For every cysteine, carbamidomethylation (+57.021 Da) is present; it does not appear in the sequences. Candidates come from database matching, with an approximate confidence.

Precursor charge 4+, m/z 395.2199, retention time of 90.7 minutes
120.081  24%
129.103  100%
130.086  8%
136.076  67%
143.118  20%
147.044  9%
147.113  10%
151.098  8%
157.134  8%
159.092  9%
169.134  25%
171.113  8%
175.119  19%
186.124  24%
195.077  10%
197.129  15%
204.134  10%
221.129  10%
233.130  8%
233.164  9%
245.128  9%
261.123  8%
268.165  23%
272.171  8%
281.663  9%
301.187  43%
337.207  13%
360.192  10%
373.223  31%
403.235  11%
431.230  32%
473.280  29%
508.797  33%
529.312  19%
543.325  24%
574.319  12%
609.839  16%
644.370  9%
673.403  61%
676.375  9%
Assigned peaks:
ion	m/z
y1	147.11
y2	204.13
y3	301.19
y3++	151.10
y6	673.40
y6++	337.21
y9++	473.28
y10++	508.80
y11++	574.32
y12++	609.84
b2	261.12
b3	360.19
b4	431.23
y1-H2O	129.10
y1-NH3	130.09
y2-H2O	186.12
a2	233.13
a4	403.24
VA-CO internal	143.12
PV-CO internal	169.13
VA internal	171.11
PV internal	197.13
PF internal	245.13
PVA internal	268.17
KPF internal	373.22
immonium F	120.08
immonium Y	136.08
Top hit: YPVAMASGKPFKPGK
Estimated probability: 0.99
Other candidates: -
Formula: C74H116N18O18S
Intensity explained: 81%
Backbone bonds with an ion: 9 of 14

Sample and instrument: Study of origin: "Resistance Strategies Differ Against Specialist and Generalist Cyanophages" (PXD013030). Recorded for this sample: organism: Synechococcus; treatment: cyanophage infection. Digestion: trypsin. Note that the data were acquired on Q Exactive with HCD fragmentation.